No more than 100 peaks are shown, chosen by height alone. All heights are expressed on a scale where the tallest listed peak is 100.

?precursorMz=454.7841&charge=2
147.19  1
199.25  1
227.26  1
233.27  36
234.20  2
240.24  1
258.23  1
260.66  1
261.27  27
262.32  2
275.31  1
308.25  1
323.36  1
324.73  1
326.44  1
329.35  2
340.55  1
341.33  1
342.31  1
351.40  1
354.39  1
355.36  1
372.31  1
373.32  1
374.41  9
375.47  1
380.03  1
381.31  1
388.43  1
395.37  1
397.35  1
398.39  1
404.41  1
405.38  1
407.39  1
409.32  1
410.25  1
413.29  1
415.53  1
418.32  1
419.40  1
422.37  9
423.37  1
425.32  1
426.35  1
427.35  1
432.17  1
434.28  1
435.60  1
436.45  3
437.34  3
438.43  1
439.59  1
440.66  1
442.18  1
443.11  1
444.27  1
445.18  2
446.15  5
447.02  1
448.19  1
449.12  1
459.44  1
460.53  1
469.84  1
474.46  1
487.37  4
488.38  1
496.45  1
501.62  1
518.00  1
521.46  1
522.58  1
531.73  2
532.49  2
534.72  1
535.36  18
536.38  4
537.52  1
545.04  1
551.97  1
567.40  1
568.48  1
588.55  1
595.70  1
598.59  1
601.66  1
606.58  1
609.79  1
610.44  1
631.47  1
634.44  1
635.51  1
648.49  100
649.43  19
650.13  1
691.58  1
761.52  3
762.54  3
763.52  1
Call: FLLLFQK - 99%
Share of listed intensity explained: 76%
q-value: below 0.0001
Neutral mass: 907.554 Da
Order not fixed by the main ion series: F5-Q6
Annotated peaks: 233.27: a(2); 261.27: b(2); 374.41: b(3); 375.47: b(3) isotope; 422.37: y(3); 423.37: y(3) isotope; 487.37: b(4); 488.38: b(4) isotope; 535.36: y(4); 536.38: y(4) isotope; 648.49: y(5); 649.43: y(5) isotope; 761.52: y(6); 762.54: b(6); 763.52: b(6) isotope

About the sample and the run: The biological source of the sample is Magallana gigas. Sample conditions: material: gill mitochondria; extract: phosphoprotein-enriched mitochondrial proteins. Digestion enzyme: trypsin. The fragment scans are low resolution (about ±0.5 m/z).